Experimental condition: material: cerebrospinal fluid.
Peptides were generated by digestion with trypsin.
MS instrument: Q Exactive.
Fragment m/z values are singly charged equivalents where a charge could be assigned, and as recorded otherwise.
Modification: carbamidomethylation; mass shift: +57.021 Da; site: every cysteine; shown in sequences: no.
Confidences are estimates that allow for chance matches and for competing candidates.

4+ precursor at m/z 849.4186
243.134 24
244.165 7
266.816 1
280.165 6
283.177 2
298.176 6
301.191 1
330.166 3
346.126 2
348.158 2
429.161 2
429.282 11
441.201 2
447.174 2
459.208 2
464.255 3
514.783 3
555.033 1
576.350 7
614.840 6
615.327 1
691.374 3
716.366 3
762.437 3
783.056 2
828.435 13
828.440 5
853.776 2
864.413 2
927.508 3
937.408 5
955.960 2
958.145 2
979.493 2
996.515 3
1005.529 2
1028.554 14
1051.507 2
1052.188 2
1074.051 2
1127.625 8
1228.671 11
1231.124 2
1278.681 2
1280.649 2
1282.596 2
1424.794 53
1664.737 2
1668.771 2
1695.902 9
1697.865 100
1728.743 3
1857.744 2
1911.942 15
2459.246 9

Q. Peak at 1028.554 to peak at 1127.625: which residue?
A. It works out to 99.071, which fits valine (V) (residue mass 99.068).

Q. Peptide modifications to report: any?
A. Yes, record oxidation on M7.

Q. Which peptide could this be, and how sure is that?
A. LESEETM(+15.99)VLEAHDAQGDVPVTVTVHDFPGKK, 0.99

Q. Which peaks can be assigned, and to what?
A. y13 = 1424.794; b2 = 243.134; y9 = 1028.554; y7 = 828.435; y4 = 429.282; y11 = 1228.671; y16 = 1695.902; y10 = 1127.625; y5 = 576.350; int(PVT) = 298.176; y5-NH3^2+ = 280.165; y11^2+ = 614.840; b3 = 330.166; y6 = 691.374; y8^2+ = 464.255; y9^2+ = 514.783; y8 = 927.508; y20^3+ = 716.366; y19-H2O^2+ = 996.515; y14^2+ = 762.437; b4-H2O = 441.201; y19^2+ = 1005.529; int(PGK) = 283.177; y20^2+ = 1074.051; y29^3+ = 1051.507; y22^3+ = 783.056; b4 = 459.208; int(SEET) = 447.174; y27^3+ = 979.493; int(ESE) = 346.126; int(TM(+15.99)V) = 348.158; y24^3+ = 853.776

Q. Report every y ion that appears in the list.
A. y4, y5, y6, y7, y8, y9, y10, y11, y13, y14, y16, y19, y20, y22, y24, y27 and y29.

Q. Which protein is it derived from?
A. Complement C3 (C3, P01024), residues 36 to 66.